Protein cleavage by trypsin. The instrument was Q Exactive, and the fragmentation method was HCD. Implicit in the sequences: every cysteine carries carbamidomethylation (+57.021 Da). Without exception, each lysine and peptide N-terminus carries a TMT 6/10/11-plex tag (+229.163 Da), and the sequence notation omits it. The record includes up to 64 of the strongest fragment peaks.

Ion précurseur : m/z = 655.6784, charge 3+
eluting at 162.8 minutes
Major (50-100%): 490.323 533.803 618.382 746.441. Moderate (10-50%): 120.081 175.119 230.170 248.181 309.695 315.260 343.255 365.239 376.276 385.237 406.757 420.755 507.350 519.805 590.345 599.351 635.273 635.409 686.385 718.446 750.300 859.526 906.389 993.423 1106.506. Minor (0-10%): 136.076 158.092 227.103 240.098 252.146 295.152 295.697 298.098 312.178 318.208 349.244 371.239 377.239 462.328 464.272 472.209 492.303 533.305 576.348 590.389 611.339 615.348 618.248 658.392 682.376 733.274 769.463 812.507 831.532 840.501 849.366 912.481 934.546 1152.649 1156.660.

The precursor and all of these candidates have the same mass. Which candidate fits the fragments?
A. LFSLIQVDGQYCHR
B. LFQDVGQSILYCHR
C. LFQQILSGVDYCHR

C

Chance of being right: 99%
Assigned peaks: 120.081 imm(F) | 136.076 imm(Y) | 158.092 y1-NH3 | 175.119 y1 | 230.170 cleaved tag | 295.152 y2-NH3 | 298.098 int CH | 312.178 y2 | 315.260 a1 | 343.255 b1 | 462.328 a2 | 472.209 y3 | 490.323 b2 | 590.389 a3 | 618.248 y4-NH3 | 618.382 b3 | 635.273 y4 | 718.446 a4 | 733.274 y5-NH3 | 746.441 b4 | 750.300 y5 | 831.532 a5 | 849.366 y6 | 859.526 b5 | 906.389 y7 | 993.423 y8 | 1106.506 y9